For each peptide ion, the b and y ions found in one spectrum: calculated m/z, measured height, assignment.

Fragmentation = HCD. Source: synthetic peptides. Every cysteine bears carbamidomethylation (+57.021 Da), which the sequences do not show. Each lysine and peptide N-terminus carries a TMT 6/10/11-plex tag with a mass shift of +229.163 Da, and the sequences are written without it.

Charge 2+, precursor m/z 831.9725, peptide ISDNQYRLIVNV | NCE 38
232.129  15 <y2>
343.254  100 <b1>
430.286  15 <b2>
545.313  74 <b3>
553.793  44 <b7++>
610.335  26 <b8++>
659.356  19 <b4>
666.877  44 <b9++>
713.467  7 <y6>
716.411  33 <b10++>
773.433  37 <b11++>
787.415  41 <b5>
876.530  7 <y7>
950.478  11 <b6>
1004.589  7 <y8>
1118.632  59 <y9>
1233.659  7 <y10>
1320.691  44 <y11>

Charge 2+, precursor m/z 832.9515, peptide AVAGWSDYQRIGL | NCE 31
132.102  1 <y1>
189.123  4 <y2>
301.207  84 <b1>
302.207  12 <y3>
400.276  80 <b2>
458.309  7 <y4>
471.313  46 <b3>
528.334  27 <b4>
586.367  5 <y5>
682.351  37 <b10++>
682.852  37 <y12++>
714.414  20 <b5>
738.893  10 <b11++>
749.430  100 <y6>
767.404  9 <b12++>
801.446  14 <b6>
864.457  6 <y7>
916.473  78 <b7>
951.489  12 <y8>
1079.536  11 <b8>
1137.569  6 <y9>
1194.590  19 <y10>
1207.594  5 <b9>
1265.627  27 <y11>
1364.696  15 <y12>

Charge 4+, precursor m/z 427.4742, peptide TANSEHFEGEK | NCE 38
188.642  2 <y1++>
376.276  100 <y1>
419.729  2 <y5++>
435.219  12 <b6++>
488.258  3 <y6++>
505.318  13 <y2>
508.754  7 <b7++>
562.340  48 <y3>
573.275  2 <b8++>
601.786  4 <b9++>
603.330  5 <b4>
691.382  26 <y4>
732.373  3 <b5>
838.451  11 <y5>
869.431  3 <b6>